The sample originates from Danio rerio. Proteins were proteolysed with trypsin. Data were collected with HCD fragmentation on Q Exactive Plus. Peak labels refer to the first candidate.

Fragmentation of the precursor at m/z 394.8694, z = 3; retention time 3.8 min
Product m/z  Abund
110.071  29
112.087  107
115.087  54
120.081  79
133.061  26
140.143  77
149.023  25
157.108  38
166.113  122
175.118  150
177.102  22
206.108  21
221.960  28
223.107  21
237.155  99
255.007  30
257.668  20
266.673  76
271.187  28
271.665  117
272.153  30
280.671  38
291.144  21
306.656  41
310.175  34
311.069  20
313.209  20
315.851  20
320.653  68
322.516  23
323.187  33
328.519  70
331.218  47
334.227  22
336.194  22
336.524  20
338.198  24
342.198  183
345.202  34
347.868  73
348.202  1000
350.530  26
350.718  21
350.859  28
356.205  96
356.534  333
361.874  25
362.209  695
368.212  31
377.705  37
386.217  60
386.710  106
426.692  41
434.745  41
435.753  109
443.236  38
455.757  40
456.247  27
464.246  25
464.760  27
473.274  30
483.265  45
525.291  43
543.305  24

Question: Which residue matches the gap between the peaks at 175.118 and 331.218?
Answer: That is a gap of 156.100, so it matches arginine (R) (residue mass 156.101).

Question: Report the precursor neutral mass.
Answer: Neutral mass = 3 × (m/z − 1.00728) = 1181.586 Da.

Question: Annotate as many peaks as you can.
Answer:
175.118,y1
331.218,y2
166.113,y2(2+)
272.153,y4(2+)
237.155,b2(2+)
320.653,b3(2+)
426.692,b5(2+)
157.108,y1-H2O
313.209,y2-H2O
525.291,y4-H2O
271.665,b3-H3PO4(2+)
377.705,b5-H3PO4(2+)
455.757,b6-H3PO4(2+)
362.209,p-H3PO4(3+)
112.087,R-NH3 immonium

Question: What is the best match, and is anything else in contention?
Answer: [TMT6plex]-SRS[Phospho]PDRR (90%) / [TMT6plex]-S[Phospho]RSPDRR (5%)
The fragments leave the site open.